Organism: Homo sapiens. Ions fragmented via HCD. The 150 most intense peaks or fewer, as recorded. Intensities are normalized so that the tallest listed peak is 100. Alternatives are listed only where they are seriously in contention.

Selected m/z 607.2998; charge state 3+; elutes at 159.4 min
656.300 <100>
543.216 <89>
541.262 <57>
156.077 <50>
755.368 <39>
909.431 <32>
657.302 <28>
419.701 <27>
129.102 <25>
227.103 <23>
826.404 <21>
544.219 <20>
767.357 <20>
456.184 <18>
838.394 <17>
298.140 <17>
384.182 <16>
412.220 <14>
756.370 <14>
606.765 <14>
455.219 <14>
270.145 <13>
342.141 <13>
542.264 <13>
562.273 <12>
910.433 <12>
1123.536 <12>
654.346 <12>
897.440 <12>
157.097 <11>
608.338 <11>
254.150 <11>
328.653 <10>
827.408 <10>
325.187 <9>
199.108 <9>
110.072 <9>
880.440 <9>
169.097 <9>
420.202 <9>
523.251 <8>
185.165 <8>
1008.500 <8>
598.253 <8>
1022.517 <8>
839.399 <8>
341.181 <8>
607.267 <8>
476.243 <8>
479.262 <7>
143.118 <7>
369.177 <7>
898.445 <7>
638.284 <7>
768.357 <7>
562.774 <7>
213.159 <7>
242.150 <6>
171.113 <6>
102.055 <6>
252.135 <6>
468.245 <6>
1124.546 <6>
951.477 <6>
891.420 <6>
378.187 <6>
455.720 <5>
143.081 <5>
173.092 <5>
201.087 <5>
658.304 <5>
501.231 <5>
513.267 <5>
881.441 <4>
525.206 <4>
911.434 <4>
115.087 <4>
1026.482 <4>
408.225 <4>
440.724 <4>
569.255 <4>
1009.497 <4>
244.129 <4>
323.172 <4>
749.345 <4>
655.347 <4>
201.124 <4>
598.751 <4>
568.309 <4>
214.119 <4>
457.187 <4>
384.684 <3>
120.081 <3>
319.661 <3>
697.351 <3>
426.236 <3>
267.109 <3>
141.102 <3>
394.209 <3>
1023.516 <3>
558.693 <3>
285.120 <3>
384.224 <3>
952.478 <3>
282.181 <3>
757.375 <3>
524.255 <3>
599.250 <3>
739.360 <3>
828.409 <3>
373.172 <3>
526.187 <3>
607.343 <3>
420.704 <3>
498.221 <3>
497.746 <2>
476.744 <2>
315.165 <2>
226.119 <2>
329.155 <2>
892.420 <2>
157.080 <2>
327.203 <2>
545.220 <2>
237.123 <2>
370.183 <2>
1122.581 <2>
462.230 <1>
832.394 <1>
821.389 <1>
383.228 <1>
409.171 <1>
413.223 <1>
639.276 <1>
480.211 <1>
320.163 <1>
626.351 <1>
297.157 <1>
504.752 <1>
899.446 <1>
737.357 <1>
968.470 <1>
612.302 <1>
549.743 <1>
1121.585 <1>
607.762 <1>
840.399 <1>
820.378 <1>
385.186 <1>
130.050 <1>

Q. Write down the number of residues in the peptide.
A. It contains 18 residues.

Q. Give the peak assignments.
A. 156.077 is y1 +H, 285.120 is y2 +E, 342.141 is y3 +G, 456.184 is y4 +N, 543.216 is y5 +S, 656.300 is y6 +I, 328.653 is y6++, 755.368 is y7 +V, 378.187 is y7++, 826.404 is y8 +A, 897.440 is y9 +A, 1026.482 is y10 +E, 1123.536 is y11 +P, 562.273 is y11++, 832.394 is y17++, 157.097 is b1 +(+43.01)-L, 254.150 is b2 +P, 325.187 is b3 +A, 426.236 is b4 +T, 568.309 is b6 +AA, 697.351 is b7 +E, 267.109 is y2-H2O, 525.206 is y5-H2O, 526.187 is y5-NH3, 638.284 is y6-H2O, 639.276 is y6-NH3, 737.357 is y7-H2O, 408.225 is b4-H2O, 479.262 is b5-H2O, 129.102 is a1, 115.087 is int. AA-CO, 141.102 is int. PA-CO, 143.081 is int. AA, 143.118 is int. AV-CO, 169.097 is int. PA, 171.113 is int. AV, 173.092 is int. AT, 185.165 is int. VI-CO, 199.108 is int. EP-CO, 201.087 is int. AE, 201.124 is int. IS, 213.159 is int. VI, 226.119 is int. ATA-H2O, 227.103 is int. EP, 242.150 is int. AAV, 244.129 is int. ATA, 252.135 is int. PAT-H2O, 270.145 is int. PAT, 297.157 is int. ISN-H2O, 298.140 is int. AEP, 315.165 is int. ISN, 341.181 is int. PATA, 369.177 is int. AAEP, 373.172 is int. TAAE, 412.220 is int. PATAA, 468.245 is int. PEAAV, 541.262 is int. PATAAE, 102.055 is immonium E, 110.072 is immonium H, 157.080 is y1 isotope, 329.155 is y6++ isotope, 370.183 is int. AAEP isotope, 413.223 is int. PATAA isotope, 457.187 is y4 isotope, 542.264 is int. PATAAE isotope, 544.219 is y5 isotope, 545.220 is y5 2nd isotope, 562.774 is y11++ isotope, 657.302 is y6 isotope, 658.304 is y6 2nd isotope, 756.370 is y7 isotope, 757.375 is y7 2nd isotope, 827.408 is y8 isotope, 828.409 is y8 2nd isotope, 898.445 is y9 isotope, 899.446 is y9 2nd isotope, 1124.546 is y11 isotope

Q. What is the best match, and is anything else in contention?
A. (+43.01)-LPATAAEPEAAVISNGEH
Posterior probability: 0.99

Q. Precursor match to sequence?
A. Against the calculated m/z of 607.2989, the error is +1.5 ppm.

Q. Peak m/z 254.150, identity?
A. That peak, m/z 254.150, is b2: the first 2 residues (LP), charge 1+.

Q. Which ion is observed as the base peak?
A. The ion observed at m/z 656.300 is y6. It represents the last 6 residues (ISNGEH), charge 1+.